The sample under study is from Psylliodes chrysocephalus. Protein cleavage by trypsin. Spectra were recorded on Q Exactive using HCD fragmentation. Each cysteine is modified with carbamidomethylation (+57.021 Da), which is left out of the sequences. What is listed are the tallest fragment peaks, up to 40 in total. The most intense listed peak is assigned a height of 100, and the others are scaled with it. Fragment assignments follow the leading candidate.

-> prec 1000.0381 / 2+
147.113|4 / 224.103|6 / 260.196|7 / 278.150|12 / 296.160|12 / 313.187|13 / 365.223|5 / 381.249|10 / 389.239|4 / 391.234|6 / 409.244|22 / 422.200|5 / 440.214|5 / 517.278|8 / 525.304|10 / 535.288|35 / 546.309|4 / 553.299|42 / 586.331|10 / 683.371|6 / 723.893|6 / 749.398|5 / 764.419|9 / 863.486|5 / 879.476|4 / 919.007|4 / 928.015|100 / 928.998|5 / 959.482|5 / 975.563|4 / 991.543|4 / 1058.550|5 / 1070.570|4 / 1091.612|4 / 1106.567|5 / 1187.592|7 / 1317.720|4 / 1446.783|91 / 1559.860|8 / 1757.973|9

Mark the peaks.
147.113 y1+
224.103 b3-H2O+
260.196 y2+
278.150 int(PPT-H2O)
296.160 int(PPT)
389.239 y3+
409.244 int(PPTI)
422.200 b5-H2O+
440.214 b5+
525.304 a6+
535.288 b6-H2O+
553.299 b6+
723.893 y13++
764.419 y6+
863.486 y7+
919.007 y17-H2O++
928.015 y17++
1446.783 y13+
1559.860 y14+
1757.973 y16+

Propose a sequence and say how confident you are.
GSPPTIPANSTLVFEVELK
How sure: 99%

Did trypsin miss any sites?
It has none.

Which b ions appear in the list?
b5 and b6.